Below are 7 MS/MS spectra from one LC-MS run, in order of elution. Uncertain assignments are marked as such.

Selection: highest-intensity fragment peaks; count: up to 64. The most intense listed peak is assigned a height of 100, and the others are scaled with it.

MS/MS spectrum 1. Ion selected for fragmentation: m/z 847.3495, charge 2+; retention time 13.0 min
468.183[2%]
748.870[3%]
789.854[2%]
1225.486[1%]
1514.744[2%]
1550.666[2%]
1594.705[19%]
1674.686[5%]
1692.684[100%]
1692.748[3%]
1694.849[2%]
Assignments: none made
Sequence: none found

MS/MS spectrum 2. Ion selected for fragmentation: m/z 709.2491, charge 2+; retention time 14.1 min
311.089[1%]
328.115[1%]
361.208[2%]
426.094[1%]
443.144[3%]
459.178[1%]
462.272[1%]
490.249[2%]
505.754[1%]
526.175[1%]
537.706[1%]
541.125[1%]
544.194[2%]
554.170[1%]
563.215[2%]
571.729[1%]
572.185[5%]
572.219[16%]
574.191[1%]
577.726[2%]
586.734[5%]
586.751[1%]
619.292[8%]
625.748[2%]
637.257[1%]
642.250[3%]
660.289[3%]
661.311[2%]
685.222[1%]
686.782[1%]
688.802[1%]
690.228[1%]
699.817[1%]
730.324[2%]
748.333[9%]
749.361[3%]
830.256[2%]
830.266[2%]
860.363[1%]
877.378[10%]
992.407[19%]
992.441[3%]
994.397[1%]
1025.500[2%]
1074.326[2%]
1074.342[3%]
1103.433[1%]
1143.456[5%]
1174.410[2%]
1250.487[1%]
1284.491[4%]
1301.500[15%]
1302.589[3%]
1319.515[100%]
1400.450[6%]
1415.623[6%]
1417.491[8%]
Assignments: none made
Sequence: no reliable match

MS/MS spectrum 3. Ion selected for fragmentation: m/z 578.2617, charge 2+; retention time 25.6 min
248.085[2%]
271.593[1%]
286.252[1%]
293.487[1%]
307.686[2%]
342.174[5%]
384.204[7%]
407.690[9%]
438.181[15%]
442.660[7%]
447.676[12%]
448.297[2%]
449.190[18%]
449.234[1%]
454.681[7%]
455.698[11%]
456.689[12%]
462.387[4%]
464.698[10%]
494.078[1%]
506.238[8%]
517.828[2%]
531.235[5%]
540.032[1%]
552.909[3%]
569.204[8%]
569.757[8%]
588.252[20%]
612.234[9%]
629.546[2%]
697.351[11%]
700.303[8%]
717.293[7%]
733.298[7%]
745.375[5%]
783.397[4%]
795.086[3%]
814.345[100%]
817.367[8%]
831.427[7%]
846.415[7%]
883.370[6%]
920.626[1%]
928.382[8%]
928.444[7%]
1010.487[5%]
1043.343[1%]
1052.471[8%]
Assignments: none made
Sequence: no peptide assigned

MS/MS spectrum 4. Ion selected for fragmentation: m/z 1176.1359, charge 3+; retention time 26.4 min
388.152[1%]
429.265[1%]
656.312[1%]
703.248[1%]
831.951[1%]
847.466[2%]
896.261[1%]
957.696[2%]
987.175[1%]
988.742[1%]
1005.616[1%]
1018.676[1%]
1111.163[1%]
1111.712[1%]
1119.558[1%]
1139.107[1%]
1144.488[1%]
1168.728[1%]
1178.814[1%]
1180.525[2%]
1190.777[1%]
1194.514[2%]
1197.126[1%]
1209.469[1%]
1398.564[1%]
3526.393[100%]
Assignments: none made
Sequence: unidentified

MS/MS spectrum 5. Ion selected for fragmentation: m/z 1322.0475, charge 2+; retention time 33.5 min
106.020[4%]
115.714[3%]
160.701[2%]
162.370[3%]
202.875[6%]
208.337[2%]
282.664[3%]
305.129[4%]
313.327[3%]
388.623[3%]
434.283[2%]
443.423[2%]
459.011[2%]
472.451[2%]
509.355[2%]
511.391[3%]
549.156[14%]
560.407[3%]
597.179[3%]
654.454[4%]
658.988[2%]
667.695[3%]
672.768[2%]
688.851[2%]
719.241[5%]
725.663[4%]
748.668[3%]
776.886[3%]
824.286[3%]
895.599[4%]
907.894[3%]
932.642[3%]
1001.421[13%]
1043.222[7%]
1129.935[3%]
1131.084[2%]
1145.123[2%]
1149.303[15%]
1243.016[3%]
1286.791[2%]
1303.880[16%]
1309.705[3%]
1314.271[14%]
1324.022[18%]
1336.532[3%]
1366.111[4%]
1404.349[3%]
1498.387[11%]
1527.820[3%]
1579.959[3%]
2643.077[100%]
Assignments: none made
Sequence: no peptide assigned

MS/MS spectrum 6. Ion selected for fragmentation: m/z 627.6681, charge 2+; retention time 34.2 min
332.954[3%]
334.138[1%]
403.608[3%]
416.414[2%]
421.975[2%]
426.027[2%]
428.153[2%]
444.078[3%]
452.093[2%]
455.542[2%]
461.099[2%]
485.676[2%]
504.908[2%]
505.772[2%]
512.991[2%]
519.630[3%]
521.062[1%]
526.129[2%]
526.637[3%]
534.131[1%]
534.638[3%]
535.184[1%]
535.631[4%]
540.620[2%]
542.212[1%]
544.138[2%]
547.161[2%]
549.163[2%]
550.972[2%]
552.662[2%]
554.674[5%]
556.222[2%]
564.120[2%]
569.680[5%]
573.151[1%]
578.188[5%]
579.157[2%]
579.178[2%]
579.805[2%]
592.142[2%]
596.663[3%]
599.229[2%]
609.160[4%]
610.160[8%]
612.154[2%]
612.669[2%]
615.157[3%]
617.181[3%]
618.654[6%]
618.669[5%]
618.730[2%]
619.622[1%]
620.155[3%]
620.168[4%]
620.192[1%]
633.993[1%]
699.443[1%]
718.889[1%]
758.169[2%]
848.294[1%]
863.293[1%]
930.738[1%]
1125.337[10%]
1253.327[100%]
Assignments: none made
Sequence: unknown

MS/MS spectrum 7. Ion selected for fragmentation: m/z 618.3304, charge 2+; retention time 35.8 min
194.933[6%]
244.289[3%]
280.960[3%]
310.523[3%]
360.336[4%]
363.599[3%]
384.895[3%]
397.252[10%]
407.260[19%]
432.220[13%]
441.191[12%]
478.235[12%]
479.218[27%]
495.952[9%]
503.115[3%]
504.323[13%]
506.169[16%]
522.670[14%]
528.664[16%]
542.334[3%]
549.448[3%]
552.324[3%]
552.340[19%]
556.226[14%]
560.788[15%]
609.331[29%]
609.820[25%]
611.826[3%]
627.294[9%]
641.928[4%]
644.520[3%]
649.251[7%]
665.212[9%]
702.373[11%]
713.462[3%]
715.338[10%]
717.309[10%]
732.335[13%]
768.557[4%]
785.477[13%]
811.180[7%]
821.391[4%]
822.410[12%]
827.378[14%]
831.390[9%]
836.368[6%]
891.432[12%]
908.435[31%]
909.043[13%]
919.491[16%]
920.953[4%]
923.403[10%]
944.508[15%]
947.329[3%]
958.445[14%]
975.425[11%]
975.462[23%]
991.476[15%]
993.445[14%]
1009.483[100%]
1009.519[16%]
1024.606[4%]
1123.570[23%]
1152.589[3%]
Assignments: none made
Sequence: none found

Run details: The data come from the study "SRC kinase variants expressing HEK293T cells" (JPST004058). Species sampled: Homo sapiens. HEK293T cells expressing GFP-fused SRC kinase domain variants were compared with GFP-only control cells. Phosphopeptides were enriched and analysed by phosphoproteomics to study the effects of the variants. Conditions of this sample: strain: HEK293T; material: cell lysate; extract: TiO2 phosphopeptide enrichment. Proteolysis was carried out with trypsin.